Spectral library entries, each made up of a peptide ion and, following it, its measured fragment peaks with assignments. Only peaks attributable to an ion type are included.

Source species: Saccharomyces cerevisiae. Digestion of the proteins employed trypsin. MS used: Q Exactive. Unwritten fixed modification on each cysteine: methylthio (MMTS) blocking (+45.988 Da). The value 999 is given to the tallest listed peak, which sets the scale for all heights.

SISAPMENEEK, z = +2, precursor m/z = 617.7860
m/z 86.097, y 515, label imm(L/I)
m/z 129.102, y 276, label y1-H2O
m/z 130.086, y 60, label y1-NH3
m/z 147.112, y 239, label y1
m/z 173.128, y 999, label a2
m/z 201.122, y 361, label b2
m/z 229.099, y 38, label int. PM
m/z 258.142, y 43, label y2-H2O
m/z 270.143, y 225, label b3-H2O
m/z 276.155, y 39, label y2
m/z 288.153, y 68, label b3
m/z 438.690, y 209, label y7(2+)
m/z 519.241, y 126, label y4
m/z 601.225, y 64, label int. PMENE
m/z 648.284, y 38, label y5
m/z 876.376, y 502, label y7
m/z 947.403, y 111, label y8
m/z 1034.436, y 339, label y9
Chance of being right: 99%

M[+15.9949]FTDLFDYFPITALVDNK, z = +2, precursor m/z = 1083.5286
m/z 231.111, y 173, label b2-CH4SO
m/z 261.156, y 264, label y2
m/z 267.115, y 499, label a2
m/z 295.110, y 615, label b2
m/z 330.168, y 49, label int. TDL
m/z 376.181, y 283, label y3
m/z 383.227, y 102, label int. PITA
m/z 396.157, y 100, label b3
m/z 475.250, y 221, label y4
m/z 496.311, y 243, label int. PITAL
m/z 511.185, y 509, label b4
m/z 588.331, y 219, label y5
m/z 595.379, y 96, label int. PITALV
m/z 596.273, y 88, label a5
m/z 624.269, y 167, label b5
m/z 659.370, y 181, label y6
m/z 760.422, y 337, label y7
m/z 970.553, y 999, label y9
m/z 985.427, y 59, label b8-CH4SO
m/z 1117.621, y 366, label y10
m/z 1280.685, y 271, label y11
m/z 1395.705, y 379, label y12
m/z 1542.781, y 404, label y13
Chance of being right: 99%

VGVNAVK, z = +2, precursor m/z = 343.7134
m/z 72.081, y 999, label imm(V)
m/z 84.081, y 165, label imm(K-NH3)
m/z 87.055, y 37, label imm(N)
m/z 129.102, y 189, label a2
m/z 130.086, y 61, label y1-NH3
m/z 139.086, y 224, label b2-H2O
m/z 147.112, y 92, label y1
m/z 157.097, y 55, label b2
m/z 246.180, y 41, label y2
m/z 271.138, y 48, label int. GVN
m/z 285.155, y 38, label int. VNA
m/z 413.248, y 29, label y4-H2O
m/z 424.219, y 30, label b5-NH3
m/z 431.259, y 53, label y4
m/z 441.244, y 30, label b5
m/z 530.328, y 58, label y5
m/z 587.348, y 285, label y6
Chance of being right: 98%